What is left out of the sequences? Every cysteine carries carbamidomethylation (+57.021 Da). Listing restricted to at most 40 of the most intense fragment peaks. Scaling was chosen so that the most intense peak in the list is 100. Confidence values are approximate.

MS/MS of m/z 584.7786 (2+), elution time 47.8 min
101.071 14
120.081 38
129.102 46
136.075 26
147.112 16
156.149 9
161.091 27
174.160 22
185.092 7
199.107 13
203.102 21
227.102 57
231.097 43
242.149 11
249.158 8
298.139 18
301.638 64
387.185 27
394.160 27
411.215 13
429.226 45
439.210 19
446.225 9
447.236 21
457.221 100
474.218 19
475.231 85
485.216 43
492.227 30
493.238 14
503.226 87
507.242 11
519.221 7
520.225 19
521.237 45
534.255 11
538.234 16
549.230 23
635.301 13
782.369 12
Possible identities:
  TEYIQFPEAA, very strong, 99%
Mods: none; Calculated mass: 1167.5448 Da; Precursor mass error: -1.8 ppm; Bond coverage: 6 of 9; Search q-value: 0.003; Measured neutral mass: 1167.543 Da
Annotated peaks: y2 at 161.09 | y4 at 387.19 | y5 at 534.26 | b2 at 231.10 | b3 at 394.16 | b4 at 507.24 | b5 at 635.30 | b6 at 782.37 | a2 at 203.10 | int PEA at 298.14 | imm Q at 101.07 | imm F at 120.08 | imm Y at 136.08

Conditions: Organism(s): Xenopus laevis. Proteolytic enzyme: trypsin. Data were collected with HCD fragmentation on Q Exactive HF-X.